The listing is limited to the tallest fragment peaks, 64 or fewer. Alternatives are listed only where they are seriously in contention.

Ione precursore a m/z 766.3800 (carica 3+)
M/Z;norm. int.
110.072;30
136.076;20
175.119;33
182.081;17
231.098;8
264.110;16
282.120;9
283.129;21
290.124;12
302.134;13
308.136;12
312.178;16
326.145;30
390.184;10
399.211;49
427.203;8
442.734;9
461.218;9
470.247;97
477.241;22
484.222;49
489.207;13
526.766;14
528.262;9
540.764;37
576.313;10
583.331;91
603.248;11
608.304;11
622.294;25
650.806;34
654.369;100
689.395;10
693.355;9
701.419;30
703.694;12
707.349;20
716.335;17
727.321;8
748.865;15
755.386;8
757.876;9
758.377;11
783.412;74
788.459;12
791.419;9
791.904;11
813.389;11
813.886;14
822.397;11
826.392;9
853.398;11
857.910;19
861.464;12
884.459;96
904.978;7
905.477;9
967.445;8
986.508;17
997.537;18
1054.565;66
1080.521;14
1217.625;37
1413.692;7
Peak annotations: y1 at 175.119, y2 at 312.178, y3 at 399.211, y4 at 470.247, y5 at 583.331, y6 at 654.369, y7 at 783.412, y8 at 884.459, y8++ at 442.734, y9 at 997.537, y10 at 1054.565, y11 at 1217.625, y14++ at 791.419, y16++ at 904.978, y17++ at 986.508, y18+++ at 703.694, b3 at 326.145, b4 at 489.207, b5 at 603.248, b5++ at 302.134, b6 at 716.335, b7 at 853.398, b7++ at 427.203, b8 at 967.445, b8++ at 484.222, b9 at 1080.521, b9++ at 540.764, b10++ at 622.294, b11++ at 650.806, b12 at 1413.692, b12++ at 707.349, b13++ at 757.876, b14++ at 822.397, b15++ at 857.910, b3-H2O at 308.136, b13-H2O++ at 748.865, b14-H2O++ at 813.389, b14-NH3++ at 813.886, a4 at 461.218, internal TE at 231.098, Imm-H at 110.072, Imm-Y at 136.076, b13++ isotope at 758.377, y16++ isotope at 905.477
Suggested sequence: STHYNLHNLYGLTEAIASHR, probability 0.90
Chemical formula: C101H153N31O31 | Theoretical neutral mass: 2296.1349 Da | Precursor error: -7.3 ppm | Intensity explained: 82% | Source protein: Lysosomal alpha-glucosidase (GAA, P10253) | Order not fixed by the main ion series: S1-T2

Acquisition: The sample derives from Homo sapiens. Fragmentation method: HCD.